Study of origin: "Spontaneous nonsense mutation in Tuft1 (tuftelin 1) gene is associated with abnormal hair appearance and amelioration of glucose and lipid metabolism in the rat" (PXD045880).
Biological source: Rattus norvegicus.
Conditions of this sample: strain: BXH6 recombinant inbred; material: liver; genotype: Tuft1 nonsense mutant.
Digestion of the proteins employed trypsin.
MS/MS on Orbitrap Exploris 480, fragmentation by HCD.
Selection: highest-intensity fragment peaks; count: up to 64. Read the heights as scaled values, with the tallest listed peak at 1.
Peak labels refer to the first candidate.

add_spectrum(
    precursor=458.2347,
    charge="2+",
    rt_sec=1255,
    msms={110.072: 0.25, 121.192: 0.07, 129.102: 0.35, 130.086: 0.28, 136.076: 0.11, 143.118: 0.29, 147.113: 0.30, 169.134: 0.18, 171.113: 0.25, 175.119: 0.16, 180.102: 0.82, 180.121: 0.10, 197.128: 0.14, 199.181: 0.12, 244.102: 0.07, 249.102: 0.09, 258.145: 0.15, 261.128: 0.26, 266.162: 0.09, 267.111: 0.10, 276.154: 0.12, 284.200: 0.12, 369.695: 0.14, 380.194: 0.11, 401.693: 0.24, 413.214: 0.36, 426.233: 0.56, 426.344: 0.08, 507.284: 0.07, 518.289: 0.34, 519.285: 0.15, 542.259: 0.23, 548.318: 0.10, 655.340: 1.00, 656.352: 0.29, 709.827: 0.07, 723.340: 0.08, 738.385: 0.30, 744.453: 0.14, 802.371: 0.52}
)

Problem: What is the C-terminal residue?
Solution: Lysine (K).

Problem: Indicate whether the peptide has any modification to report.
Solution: Yes, record oxidation on M2.

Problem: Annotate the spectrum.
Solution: 147.11 (y1); 276.15 (y2); 413.21 (y3); 542.26 (y4); 655.34 (y5); 802.37 (y6); 401.69 (y6++); 261.13 (b2); 129.10 (y1-H2O); 130.09 (y1-NH3); 258.15 (y2-H2O); 369.70 (y6-CH4SO++); 197.13 (b2-CH4SO); 426.23 (p-CH4SO++); 267.11 (int(EH)); 380.19 (int(LEH)); 110.07 (imm H)

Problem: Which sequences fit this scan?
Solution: LM(ox)LEHEK
Estimated confidence: near certain, 99%
Also possible: -

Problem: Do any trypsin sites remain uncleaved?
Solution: Missed sites: 0.

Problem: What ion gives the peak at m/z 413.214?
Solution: m/z 413.214 = y3; the last 3 residues (HEK), charge 1+.

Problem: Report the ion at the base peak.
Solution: The peak at m/z 655.340 is assigned to y5, which represents the last 5 residues (LEHEK), charge 1+.